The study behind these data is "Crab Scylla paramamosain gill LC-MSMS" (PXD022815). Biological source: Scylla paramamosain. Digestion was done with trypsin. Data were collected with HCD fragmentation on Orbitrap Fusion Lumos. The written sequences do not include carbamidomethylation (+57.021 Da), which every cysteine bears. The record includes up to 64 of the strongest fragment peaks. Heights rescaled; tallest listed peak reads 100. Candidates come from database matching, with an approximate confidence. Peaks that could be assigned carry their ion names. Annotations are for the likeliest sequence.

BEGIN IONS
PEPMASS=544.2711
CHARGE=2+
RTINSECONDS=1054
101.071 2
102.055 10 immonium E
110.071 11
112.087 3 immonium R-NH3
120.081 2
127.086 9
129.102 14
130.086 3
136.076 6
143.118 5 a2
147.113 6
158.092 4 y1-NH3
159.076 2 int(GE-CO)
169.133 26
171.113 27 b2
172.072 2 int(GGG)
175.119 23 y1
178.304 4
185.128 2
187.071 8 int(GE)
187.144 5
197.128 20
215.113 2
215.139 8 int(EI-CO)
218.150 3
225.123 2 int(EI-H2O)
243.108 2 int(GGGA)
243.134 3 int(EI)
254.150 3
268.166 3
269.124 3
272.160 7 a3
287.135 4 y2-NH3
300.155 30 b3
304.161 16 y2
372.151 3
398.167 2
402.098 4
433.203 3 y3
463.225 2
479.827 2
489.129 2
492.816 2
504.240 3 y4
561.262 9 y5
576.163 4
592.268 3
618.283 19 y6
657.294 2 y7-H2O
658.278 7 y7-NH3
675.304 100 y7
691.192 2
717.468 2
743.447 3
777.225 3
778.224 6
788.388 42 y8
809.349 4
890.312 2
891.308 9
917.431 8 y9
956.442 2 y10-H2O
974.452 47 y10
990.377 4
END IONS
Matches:
* IGEIGGGAEER 99%
Modified residues: none | Elemental formula: C44H74N14O18 | Precursor mass error: -2.7 ppm | Matched intensity: 69% | Source protein: CoA-binding domain-containing protein (O3P69_001919, A0AAW0V0A2) | Position in protein: 235-245 | Neutral mass: 1086.528 Da | Specificity: one end was not made by the enzyme | Order not shown by the fragments: none